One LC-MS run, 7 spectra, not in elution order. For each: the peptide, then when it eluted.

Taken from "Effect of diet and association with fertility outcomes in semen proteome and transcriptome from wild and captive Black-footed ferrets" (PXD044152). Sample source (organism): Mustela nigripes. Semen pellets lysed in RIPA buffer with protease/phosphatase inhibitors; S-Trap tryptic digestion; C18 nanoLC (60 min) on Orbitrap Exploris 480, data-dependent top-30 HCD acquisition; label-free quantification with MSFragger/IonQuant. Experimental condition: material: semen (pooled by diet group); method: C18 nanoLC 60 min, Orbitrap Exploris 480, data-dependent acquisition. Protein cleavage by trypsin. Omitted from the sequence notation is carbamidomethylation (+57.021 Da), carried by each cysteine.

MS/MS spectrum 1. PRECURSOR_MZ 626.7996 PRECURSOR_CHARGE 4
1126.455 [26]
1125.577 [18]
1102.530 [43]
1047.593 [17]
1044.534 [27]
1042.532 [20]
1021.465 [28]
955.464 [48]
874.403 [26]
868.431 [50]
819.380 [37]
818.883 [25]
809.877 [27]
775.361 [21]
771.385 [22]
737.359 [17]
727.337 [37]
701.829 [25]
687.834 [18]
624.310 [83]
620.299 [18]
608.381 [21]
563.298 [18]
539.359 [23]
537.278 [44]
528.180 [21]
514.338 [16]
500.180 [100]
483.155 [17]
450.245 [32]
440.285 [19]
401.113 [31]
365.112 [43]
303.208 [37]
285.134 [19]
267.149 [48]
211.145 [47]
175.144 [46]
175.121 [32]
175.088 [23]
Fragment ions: 175.121 -> y1 | 267.149 -> a2 | 285.134 -> internal FH | 450.245 -> y3 | 537.278 -> y4 | 620.299 -> y10++ | 624.310 -> y5 | 701.829 -> b11++ | 737.359 -> y18+++ | 771.385 -> y6 | 775.361 -> b12++ | 809.877 -> b13-H2O++ | 818.883 -> b13++ | 819.380 -> b13++ isotope | 868.431 -> y7 | 955.464 -> y8 | 1021.465 -> b8 | 1102.530 -> y9
Call: FFTREPQDPFHFSPFSSFQR [99%]
Elution time: 40.6 minutes

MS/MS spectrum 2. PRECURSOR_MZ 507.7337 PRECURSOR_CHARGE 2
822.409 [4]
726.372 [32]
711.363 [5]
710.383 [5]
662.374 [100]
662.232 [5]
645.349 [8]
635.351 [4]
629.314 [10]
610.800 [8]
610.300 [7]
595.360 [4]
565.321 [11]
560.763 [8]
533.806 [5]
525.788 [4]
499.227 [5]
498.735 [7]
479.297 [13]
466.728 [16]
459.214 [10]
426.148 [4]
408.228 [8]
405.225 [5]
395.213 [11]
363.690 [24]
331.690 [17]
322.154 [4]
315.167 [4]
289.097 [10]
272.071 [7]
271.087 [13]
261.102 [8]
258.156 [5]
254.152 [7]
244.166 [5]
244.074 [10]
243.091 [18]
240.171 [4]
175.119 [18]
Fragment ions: 175.119 -> y1 | 258.156 -> y2-CH4SO | 261.102 -> a2 | 271.087 -> b2-H2O | 272.071 -> b2-NH3 | 289.097 -> b2 | 315.167 -> y5++ | 322.154 -> y2 | 331.690 -> y6-CH4SO++ | 363.690 -> y6++ | 395.213 -> y3-CH4SO | 405.225 -> internal PGIH | 426.148 -> b4-NH3 | 459.214 -> y3 | 565.321 -> y5-CH4SO | 629.314 -> y5 | 662.374 -> y6-CH4SO | 726.372 -> y6 | 822.409 -> y7-CH4SO
Call: QCPGIHM(ox)R [99%]
Elution time: 8.2 minutes

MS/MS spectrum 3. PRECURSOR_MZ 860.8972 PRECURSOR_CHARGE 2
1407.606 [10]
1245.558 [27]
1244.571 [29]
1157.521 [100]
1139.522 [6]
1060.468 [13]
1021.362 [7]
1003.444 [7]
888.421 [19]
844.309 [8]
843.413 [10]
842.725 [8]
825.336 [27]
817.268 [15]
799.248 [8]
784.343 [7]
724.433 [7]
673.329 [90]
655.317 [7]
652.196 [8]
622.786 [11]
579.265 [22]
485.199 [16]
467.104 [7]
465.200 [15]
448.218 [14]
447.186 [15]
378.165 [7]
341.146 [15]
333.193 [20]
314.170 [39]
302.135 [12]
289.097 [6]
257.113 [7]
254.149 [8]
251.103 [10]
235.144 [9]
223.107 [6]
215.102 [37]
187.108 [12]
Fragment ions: 187.108 -> a2 | 215.102 -> b2 | 223.107 -> internal YS-CO | 251.103 -> internal YS | 314.170 -> b3 | 333.193 -> y2 | 341.146 -> internal PQD | 378.165 -> internal DVY | 448.218 -> y3 | 465.200 -> internal DVYS | 485.199 -> internal PGDSQ | 579.265 -> y10++ | 622.786 -> y11++ | 655.317 -> y5-H2O | 673.329 -> y5 | 888.421 -> y7 | 1003.444 -> y8 | 1060.468 -> y9 | 1139.522 -> y10-H2O | 1157.521 -> y10 | 1407.606 -> y12
Call: VDVYSPGDSQPQDWK [99%]
Elution time: 23.6 minutes

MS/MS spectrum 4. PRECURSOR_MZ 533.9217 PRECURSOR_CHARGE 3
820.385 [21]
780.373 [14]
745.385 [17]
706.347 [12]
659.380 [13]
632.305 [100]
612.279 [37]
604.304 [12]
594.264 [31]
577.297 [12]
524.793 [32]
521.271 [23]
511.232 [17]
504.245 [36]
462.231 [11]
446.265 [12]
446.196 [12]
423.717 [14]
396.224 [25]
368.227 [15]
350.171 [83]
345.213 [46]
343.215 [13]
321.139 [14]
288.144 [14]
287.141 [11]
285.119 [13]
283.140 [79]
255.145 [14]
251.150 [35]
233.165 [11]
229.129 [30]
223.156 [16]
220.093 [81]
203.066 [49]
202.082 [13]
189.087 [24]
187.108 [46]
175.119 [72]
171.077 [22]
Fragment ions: 223.156 -> a2 | 251.150 -> b2 | 283.140 -> internal PAN | 345.213 -> y3 | 446.265 -> y4 | 511.232 -> b4 | 577.297 -> y5 | 594.264 -> b5-H2O | 612.279 -> b5 | 706.347 -> y6 | 780.373 -> b7 | 820.385 -> y7
Call: HLMETPANEMTPTK [99%]
Elution time: 14.4 minutes

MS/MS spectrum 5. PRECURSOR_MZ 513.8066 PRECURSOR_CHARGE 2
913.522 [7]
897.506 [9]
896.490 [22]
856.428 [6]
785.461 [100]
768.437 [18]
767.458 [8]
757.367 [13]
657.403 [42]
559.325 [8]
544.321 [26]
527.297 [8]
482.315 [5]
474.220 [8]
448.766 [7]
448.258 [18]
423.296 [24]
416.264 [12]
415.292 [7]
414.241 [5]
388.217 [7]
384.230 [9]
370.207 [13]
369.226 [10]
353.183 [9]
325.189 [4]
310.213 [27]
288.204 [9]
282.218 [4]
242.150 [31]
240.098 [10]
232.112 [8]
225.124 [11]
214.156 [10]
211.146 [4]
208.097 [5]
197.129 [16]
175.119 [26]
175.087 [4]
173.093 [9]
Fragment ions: 175.119 -> y1 | 214.156 -> a2 | 225.124 -> b2-NH3 | 242.150 -> b2 | 288.204 -> y2 | 353.183 -> b3-NH3 | 370.207 -> b3 | 416.264 -> y3 | 527.297 -> y4-NH3 | 544.321 -> y4 | 657.403 -> y5 | 768.437 -> y6-NH3 | 785.461 -> y6 | 896.490 -> y7-NH3 | 913.522 -> y7
Call: LQQLQQLR [99%]
Elution time: 14.9 minutes

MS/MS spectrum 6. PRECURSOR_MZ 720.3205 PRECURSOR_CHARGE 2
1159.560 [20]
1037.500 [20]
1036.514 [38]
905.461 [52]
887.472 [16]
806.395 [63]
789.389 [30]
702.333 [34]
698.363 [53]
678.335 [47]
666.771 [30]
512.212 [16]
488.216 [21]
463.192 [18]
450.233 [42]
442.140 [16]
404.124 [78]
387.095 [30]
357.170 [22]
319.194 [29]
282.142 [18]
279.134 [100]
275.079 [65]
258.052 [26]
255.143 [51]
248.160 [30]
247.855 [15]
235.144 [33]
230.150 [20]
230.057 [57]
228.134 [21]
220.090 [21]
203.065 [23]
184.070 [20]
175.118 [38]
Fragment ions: 228.134 -> internal VQ | 230.150 -> y2-H2O | 248.160 -> y2 | 258.052 -> b2-NH3 | 275.079 -> b2 | 319.194 -> y3 | 357.170 -> internal VQE | 387.095 -> b3-NH3 | 404.124 -> b3 | 450.233 -> y4 | 488.216 -> internal EMVQ | 678.335 -> y6 | 789.389 -> y7-NH3 | 806.395 -> y7 | 887.472 -> y8-H2O | 905.461 -> y8 | 1036.514 -> y9
Call: CNEMVQEVMATK [99%]
Elution time: 24.5 minutes

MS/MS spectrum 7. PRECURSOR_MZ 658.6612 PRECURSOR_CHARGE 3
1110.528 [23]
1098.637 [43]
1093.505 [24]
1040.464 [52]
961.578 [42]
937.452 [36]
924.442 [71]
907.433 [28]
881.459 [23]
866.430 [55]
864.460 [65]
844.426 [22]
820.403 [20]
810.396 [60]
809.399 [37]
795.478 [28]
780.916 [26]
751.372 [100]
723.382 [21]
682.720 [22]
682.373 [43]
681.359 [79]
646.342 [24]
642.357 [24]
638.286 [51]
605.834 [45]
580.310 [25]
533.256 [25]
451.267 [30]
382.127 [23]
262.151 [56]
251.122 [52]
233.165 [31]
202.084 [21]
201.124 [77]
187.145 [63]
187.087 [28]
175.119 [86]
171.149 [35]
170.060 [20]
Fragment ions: 175.119 -> y1 | 201.124 -> a2 | 451.267 -> y3 | 580.310 -> y4 | 638.286 -> b6 | 681.359 -> y5 | 723.382 -> a7 | 751.372 -> b7 | 809.399 -> y13++ | 810.396 -> y6 | 864.460 -> b8 | 924.442 -> y7 | 1093.505 -> y8-NH3 | 1110.528 -> y8
Call: DIQSHGIIWNETEYLR [99%]
Elution time: 36.6 minutes